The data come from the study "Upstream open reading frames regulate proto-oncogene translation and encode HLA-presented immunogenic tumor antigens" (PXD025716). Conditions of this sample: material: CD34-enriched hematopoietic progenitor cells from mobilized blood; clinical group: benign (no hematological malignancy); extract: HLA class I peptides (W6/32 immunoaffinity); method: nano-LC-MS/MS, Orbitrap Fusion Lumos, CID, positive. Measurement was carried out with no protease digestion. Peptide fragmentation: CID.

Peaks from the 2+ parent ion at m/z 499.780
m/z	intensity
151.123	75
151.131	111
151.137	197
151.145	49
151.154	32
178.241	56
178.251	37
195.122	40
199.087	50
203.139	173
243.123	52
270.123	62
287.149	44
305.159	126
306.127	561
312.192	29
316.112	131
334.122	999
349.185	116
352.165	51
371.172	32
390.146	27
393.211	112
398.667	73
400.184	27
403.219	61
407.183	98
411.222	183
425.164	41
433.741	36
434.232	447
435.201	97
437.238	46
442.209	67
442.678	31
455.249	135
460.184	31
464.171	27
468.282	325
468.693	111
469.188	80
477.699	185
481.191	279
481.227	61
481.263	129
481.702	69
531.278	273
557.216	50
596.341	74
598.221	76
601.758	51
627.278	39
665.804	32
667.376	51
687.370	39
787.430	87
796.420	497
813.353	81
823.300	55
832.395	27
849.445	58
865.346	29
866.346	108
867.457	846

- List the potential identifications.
  TPIGVQAEAL
Reliability: very strong

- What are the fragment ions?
  y2 = 203.14; y4 = 403.22; y5 = 531.28; y7 = 687.37; b3 = 312.19; b5 = 468.28; b6 = 596.34; b7 = 667.38; b8 = 796.42; b9 = 867.46; b9-H2O = 849.45; internal QAEA = 400.18